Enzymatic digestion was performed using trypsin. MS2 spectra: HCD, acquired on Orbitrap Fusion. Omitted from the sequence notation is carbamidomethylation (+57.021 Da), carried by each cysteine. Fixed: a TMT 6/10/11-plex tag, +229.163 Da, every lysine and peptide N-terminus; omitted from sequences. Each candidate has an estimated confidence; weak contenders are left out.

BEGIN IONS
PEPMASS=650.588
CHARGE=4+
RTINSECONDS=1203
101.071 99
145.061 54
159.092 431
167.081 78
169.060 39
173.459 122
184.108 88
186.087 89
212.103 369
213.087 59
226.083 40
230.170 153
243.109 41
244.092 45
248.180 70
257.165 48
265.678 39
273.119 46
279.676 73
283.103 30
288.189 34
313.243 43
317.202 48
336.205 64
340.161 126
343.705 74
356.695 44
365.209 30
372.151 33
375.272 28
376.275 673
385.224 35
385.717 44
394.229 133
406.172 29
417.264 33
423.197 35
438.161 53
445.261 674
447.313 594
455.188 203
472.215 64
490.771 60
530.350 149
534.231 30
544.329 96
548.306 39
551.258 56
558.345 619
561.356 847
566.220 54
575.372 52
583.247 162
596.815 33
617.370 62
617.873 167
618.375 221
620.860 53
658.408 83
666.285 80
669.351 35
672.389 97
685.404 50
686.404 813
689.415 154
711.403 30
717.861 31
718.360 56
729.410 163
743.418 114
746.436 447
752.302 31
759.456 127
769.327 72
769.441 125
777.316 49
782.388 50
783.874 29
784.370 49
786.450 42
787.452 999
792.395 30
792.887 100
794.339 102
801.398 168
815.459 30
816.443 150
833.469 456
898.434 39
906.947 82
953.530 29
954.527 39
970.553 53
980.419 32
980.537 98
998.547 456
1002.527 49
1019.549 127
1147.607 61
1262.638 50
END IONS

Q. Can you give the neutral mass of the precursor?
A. By the relation M = (m/z − 1.00728) × 4, M is 2598.323 Da.

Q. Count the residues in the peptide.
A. Residue count: 19.

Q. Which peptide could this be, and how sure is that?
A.
* SQIQTPNPNQDQWSGQNAK, probability 0.99

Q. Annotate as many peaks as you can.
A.
| m/z | ion |
|---|---|
| 101.071 | Imm-Q |
| 145.061 | SG internal |
| 159.092 | Imm-W |
| 184.108 | PN-CO internal |
| 186.087 | GQ internal |
| 212.103 | PN internal |
| 230.170 | whole tag |
| 243.109 | NQ internal |
| 244.092 | QD internal |
| 273.119 | SGQ internal |
| 317.202 | b1 |
| 340.161 | PNQ internal |
| 365.209 | y5-NH3++ |
| 372.151 | QDQ internal |
| 376.275 | y1 |
| 417.264 | a2 |
| 423.197 | PNPN internal |
| 445.261 | b2 |
| 447.313 | y2 |
| 455.188 | PNQD internal |
| 530.350 | a3 |
| 544.329 | y3-NH3 |
| 551.258 | PNPNQ internal |
| 558.345 | b3 |
| 561.356 | y3 |
| 583.247 | PNQDQ internal |
| 658.408 | a4 |
| 666.285 | PNPNQD internal |
| 672.389 | y4-NH3 |
| 686.404 | b4 |
| 689.415 | y4 |
| 729.410 | y5-NH3 |
| 746.436 | y5 |
| 759.456 | a5 |
| 769.327 | PNQDQW internal |
| 769.441 | b5-H2O |
| 787.452 | b5 |
| 792.395 | y12-H2O++ |
| 792.887 | y12-NH3++ |
| 801.398 | y12++ |
| 815.459 | y6-H2O |
| 816.443 | y6-NH3 |
| 833.469 | y6 |
| 898.434 | y14-NH3++ |
| 906.947 | y14++ |
| 970.553 | a7 |
| 980.537 | b7-H2O |
| 998.547 | b7 |
| 1002.527 | y7-NH3 |
| 1019.549 | y7 |
| 1147.607 | y8 |
| 1262.638 | y9 |

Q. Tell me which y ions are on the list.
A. y1, y2, y3, y4, y5, y6, y7, y8, y9, y12 and y14.

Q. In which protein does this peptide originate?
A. Semenogelin-2 (SEMG2, Q02383), residues 506 to 524.

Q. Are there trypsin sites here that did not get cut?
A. It has none.